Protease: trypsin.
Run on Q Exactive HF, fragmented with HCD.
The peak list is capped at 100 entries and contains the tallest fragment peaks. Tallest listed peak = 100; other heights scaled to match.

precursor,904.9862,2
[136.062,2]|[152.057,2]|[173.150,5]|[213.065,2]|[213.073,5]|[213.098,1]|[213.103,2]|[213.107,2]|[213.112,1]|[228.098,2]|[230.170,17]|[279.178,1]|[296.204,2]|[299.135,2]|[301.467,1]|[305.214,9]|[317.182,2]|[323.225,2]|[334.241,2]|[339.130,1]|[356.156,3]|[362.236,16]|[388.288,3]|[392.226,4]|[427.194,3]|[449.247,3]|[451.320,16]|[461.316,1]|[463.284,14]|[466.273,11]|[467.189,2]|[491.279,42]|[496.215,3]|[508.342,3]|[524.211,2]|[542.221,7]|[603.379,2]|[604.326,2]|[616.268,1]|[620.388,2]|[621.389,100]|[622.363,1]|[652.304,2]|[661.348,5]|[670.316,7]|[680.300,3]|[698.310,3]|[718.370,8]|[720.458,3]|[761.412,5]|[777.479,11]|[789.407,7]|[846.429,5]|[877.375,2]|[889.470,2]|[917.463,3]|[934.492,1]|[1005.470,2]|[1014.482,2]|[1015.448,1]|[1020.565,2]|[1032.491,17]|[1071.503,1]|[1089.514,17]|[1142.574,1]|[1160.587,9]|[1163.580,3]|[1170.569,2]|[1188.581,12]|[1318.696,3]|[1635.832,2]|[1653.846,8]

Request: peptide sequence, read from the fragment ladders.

At charge 2+, a precursor m/z of 904.9862 gives a neutral mass of 1807.958 Da.

The y ladder begins at 19.018 (water plus a proton) and is read from the C-terminus:
y1 451.320: +432.302 = K(+304.21)
y2 508.342: +57.022 = G
y3 621.389: +113.047 = P(+15.99)
y4 720.458: +99.069 = V
y5 777.479: +57.021 = G
y? 1020.565: +243.086 = a mass that would fit D + Q, or E + N, or G + W
y? 1318.696: +298.131 = a gap (residues unknown)
From the last y ion to the whole peptide (MH+): 490.27 = a mass that would fit W, or A + D, or E + G, after taking off the terminal +304.21

The b series is read from the N-terminus and starts from a proton (1.007):
b1 362.236: +361.229 = G with the terminal +304.21
b2 491.279: +129.043 = E
b3 604.326: +113.047 = P(+15.99)
b4 661.348: +57.022 = G
b5 718.370: +57.022 = G
b6 789.407: +71.037 = A
b7 846.429: +57.022 = G
b8 917.463: +71.034 = A
b9 1032.491: +115.028 = D
b10 1089.514: +57.023 = G
b11 1188.581: +99.067 = V
From the final b ion to the full peptide (MH+, water subtracted): 602.37 = a gap (residues unknown)

matched_peptide = [TMTpro]-GEP[Oxidation]GGAGADGVP[Oxidation]GK[TMTpro]; calculated_mass = 1807.956 Da.

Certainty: fairly high, 90%
What each peak is:
228.098: internal P[Oxidation]GG
299.135: internal P[Oxidation]GGA
305.214: intact tag
334.241: a1
356.156: internal P[Oxidation]GGAG
362.236: b1
427.194: internal P[Oxidation]GGAGA
451.320: y1
463.284: a2
491.279: b2
508.342: y2
603.379: y3-H2O
604.326: b3
621.389: y3
661.348: b4
718.370: b5
720.458: y4
761.412: a6
777.479: y5
789.407: b6
846.429: b7
889.470: a8
917.463: b8
1014.482: b9-H2O
1020.565: y8
1032.491: b9
1071.503: b10-H2O
1089.514: b10
1160.587: a11
1170.569: b11-H2O
1188.581: b11
1318.696: y12